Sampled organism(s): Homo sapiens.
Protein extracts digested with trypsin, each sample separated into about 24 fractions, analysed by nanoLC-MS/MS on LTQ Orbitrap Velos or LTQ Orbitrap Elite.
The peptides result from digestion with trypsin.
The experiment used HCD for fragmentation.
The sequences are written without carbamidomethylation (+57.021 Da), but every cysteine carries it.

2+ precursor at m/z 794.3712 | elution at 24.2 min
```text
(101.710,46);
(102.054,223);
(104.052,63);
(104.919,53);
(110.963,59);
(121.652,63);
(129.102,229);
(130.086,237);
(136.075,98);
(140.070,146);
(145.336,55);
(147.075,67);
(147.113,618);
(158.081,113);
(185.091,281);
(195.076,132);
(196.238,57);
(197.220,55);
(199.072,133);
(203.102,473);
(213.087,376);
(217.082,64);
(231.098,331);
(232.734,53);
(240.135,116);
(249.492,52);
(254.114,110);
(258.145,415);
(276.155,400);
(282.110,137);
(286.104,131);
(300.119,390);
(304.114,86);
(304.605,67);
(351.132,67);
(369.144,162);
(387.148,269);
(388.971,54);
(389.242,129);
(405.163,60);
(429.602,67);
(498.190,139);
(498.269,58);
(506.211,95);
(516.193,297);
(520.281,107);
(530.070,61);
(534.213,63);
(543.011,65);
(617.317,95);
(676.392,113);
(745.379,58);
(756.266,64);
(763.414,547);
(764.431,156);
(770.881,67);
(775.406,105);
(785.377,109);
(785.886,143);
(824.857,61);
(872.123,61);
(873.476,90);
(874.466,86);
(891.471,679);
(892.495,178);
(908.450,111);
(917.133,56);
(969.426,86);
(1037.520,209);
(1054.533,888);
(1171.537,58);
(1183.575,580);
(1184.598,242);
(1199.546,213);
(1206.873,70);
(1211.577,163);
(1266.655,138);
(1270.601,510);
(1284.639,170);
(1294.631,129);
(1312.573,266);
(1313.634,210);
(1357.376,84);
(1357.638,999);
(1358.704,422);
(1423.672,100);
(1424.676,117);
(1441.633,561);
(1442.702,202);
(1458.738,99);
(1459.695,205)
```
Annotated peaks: y1 +K = 147.113, y2 +E = 276.155, y3 +L = 389.242, y4 +M = 520.281, y5 +R = 676.392, y6 +S = 763.414, y7 +Q = 891.471, y8 +Y = 1054.533, y9 +E = 1183.575, y10 +S = 1270.601, y11 +S = 1357.638, b2 +ET = 231.098, b4 +SS = 405.163, b5 +E = 534.213, b11 = 1312.573, b12 +E = 1441.633, y1-H2O = 129.102, y1-NH3 = 130.086, y2-H2O = 258.145, y7-H2O = 873.476, y8-NH3 = 1037.520, b2-H2O = 213.087, b3-H2O = 300.119, b4-H2O = 387.148, b5-H2O = 516.193, a1 = 102.054, a2 = 203.102, a5 = 506.211, parent-H2O^2+ = 785.377, int. SE-H2O = 199.072, int. SE = 217.082, int. SSE-H2O = 286.104, int. SSE = 304.114, imm M = 104.052, imm Y = 136.075
Suggested sequence: ETSSEYQSRMLEK
Confidence in the match: 99%
Modified residues: none
Molecular formula: C65H106N18O26S
Precursor mass error: +2.0 ppm
Share of listed intensity explained: 63%
Bond coverage: 11 of 12
Source protein: Histamine N-methyltransferase (HNMT, P50135)
Position in protein: 118-130
Taxon: Homo sapiens